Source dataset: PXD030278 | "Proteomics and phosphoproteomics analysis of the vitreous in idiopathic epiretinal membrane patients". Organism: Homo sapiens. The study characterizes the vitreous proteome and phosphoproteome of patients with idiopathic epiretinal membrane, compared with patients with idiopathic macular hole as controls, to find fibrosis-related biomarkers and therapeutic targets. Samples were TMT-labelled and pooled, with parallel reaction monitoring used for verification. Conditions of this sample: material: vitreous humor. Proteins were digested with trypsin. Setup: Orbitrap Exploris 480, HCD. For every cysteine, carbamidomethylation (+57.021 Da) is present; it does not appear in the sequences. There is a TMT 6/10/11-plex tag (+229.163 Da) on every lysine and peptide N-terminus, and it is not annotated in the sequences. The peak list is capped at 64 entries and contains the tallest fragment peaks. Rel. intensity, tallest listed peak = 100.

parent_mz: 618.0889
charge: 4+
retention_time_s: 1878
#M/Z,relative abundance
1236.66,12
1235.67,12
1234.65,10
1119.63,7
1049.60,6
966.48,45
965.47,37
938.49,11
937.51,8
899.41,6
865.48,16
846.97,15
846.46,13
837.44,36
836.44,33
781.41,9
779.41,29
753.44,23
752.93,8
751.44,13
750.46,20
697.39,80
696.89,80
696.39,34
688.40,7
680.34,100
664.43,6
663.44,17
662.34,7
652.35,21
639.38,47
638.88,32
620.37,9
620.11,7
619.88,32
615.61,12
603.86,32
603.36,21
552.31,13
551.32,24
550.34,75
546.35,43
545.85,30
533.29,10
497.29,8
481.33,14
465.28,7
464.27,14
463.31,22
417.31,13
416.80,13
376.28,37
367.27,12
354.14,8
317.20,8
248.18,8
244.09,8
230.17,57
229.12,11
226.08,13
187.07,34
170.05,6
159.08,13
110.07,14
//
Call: SFSEVGEIDADEEVKK
Assignment confidence: 0.99
Modifications: only the fixed ones; Elemental formula: C100[13C]12H180N21[15N]3O37; Theoretical neutral mass: 2468.3255 Da; Mass error: +0.4 ppm; Cleavages seen: 14 of 15; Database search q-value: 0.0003; Protein's organism: Homo sapiens; Residues whose order the peaks leave open: S3-E4
Interpreted peaks: 230.17 = cleaved tag, 317.20 = b1, 367.27 = y2(2+), 376.28 = y1, 416.80 = y3(2+), 417.31 = y3(2+) M+1, 464.27 = b2, 481.33 = y4(2+), 533.29 = b3-H2O, 545.85 = y5(2+), 603.36 = y6(2+), 638.88 = y7(2+), 639.38 = y7(2+) M+1, 652.35 = a4, 662.34 = b4-H2O, 680.34 = b4, 696.39 = y8(2+), 752.93 = y9(2+), 779.41 = b5, 836.44 = b6, 965.47 = b7, 966.48 = b7 M+1